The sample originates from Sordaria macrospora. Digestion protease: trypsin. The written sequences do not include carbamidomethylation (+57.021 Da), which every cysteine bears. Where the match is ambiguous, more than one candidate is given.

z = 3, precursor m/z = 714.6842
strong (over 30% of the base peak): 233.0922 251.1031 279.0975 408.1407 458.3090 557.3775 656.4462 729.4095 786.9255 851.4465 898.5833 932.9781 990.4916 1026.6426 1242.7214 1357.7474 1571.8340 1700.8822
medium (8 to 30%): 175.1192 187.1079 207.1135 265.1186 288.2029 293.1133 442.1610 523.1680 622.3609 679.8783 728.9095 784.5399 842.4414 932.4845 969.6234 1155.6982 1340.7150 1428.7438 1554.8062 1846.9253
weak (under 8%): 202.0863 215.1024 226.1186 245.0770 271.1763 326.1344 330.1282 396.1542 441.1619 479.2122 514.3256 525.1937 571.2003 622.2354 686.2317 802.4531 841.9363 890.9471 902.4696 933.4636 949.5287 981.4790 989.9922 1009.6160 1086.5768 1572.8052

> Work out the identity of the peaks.
y1 = 175.1192, internal DV-CO = 187.1079, internal DV = 215.1024, internal ED = 245.0770, a2 = 251.1031, internal YE-CO = 265.1186, y2-NH3 = 271.1763, b2 = 279.0975, y2 = 288.2029, internal YE = 293.1133, internal DVD = 330.1282, internal DYE = 408.1407, b3 = 442.1610, y4 = 458.3090, internal DYED = 523.1680, y5 = 557.3775, b4 = 571.2003, y6 = 656.4462, b5 = 686.2317, y14 2+ = 728.9095, y7 = 784.5399, y16-H2O 2+ = 841.9363, y8 = 898.5833, y17 2+ = 932.4845, y9 = 969.6234, y18-NH3 2+ = 981.4790, y18 2+ = 989.9922, y10-NH3 = 1009.6160, y10 = 1026.6426, y12 = 1242.7214, y13-NH3 = 1340.7150, y13 = 1357.7474, y15-NH3 = 1554.8062, y15 = 1571.8340, y16 = 1700.8822, y17-NH3 = 1846.9253

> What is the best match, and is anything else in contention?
{"YDYEDVDSEGANKVVGILR": 0.99}